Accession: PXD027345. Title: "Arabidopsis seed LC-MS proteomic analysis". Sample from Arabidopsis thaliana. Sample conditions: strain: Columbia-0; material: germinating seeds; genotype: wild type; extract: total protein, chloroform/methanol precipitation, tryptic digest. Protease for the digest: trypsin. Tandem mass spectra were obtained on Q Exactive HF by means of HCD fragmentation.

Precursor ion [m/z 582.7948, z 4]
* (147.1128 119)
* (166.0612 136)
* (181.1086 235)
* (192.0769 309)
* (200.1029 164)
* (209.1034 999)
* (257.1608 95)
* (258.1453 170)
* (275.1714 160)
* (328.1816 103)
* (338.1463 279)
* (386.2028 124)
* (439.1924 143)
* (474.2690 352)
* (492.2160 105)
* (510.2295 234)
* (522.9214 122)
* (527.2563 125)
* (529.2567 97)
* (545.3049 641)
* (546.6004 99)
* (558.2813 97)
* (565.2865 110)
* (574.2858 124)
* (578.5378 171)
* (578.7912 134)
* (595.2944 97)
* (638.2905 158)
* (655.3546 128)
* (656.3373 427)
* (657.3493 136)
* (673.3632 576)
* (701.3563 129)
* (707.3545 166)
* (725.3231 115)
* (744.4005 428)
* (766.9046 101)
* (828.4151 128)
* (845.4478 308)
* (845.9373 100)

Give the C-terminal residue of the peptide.
Lysine, K.

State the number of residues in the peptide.
Residues: 22.

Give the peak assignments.
- y(1) +K, 147.1128
- y(2) +Q, 275.1714
- y(4) +AQ, 474.2690
- y(5) +A, 545.3049
- y(6) +Q, 673.3632
- y(7) +A, 744.4005
- y(8) +T, 845.4478
- y(14)^2+, 766.9046
- y(16)^2+ +SA, 845.9373
- y(20)^3+, 707.3545
- b(2) +AH, 209.1034
- b(3) +E, 338.1463
- b(4) +T, 439.1924
- b(5) +A, 510.2295
- b(6) +Q, 638.2905
- b(7) +S, 725.3231
- b(17)^3+, 595.2944
- y(2)-H2O, 257.1608
- y(2)-NH3, 258.1453
- y(3)-NH3, 386.2028
- y(6)-NH3, 656.3373
- b(5)-H2O, 492.2160
- a(2), 181.1086
- precursor-NH3^4+, 578.5378
- internal AQ, 200.1029
- precursor-NH3^4+ iso1, 578.7912

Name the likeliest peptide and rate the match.
AHETAQSAKDKTSQTAQAAQQK 99%

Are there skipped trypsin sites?
2 altogether: after K9 and K11.

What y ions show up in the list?
y1, y2, y4, y5, y6, y7, y8, y14, y16 and y20.

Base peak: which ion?
Ion b(2) is the peak at m/z 209.1034: the first 2 residues (AH), charge 1+.